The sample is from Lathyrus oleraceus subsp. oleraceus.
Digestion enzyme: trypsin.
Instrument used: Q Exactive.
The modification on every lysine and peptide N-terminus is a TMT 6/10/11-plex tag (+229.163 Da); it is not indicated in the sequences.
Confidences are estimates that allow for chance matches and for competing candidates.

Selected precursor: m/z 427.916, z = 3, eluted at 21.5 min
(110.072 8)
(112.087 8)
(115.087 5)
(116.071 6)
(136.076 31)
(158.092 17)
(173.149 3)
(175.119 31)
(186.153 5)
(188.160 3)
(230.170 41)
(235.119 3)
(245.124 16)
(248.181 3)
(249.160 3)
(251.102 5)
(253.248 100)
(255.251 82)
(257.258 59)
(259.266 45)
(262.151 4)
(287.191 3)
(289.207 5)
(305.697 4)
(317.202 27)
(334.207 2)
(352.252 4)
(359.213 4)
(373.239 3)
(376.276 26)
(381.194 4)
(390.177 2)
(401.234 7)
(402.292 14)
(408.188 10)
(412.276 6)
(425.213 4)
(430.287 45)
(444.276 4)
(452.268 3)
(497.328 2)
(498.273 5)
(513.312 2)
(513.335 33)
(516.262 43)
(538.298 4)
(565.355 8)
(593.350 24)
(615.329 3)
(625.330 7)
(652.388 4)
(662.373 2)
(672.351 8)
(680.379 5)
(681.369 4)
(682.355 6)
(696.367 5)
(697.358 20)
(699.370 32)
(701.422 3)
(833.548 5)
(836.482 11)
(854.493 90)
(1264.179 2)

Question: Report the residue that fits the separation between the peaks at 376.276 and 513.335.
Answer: Here the gap is 137.059, a match for histidine (H) with its residue mass of 137.059.

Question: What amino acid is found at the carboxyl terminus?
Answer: K, that is, lysine.

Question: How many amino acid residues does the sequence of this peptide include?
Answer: 8 amino acid residues.

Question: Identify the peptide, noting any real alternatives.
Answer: {"GNDVGPHK": 0.99}

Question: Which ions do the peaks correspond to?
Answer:
| m/z | ion |
|---|---|
| 110.072 | immonium H |
| 230.170 | whole tag |
| 287.191 | b1 |
| 305.697 | y3 2+ |
| 334.207 | y4 2+ |
| 373.239 | a2 |
| 376.276 | y1 |
| 401.234 | b2 |
| 498.273 | y7 2+ |
| 513.335 | y2 |
| 516.262 | b3 |
| 615.329 | b4 |
| 672.351 | b5 |

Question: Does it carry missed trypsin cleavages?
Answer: The peptide contains none.

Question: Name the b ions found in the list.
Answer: b1, b2, b3, b4 and b5.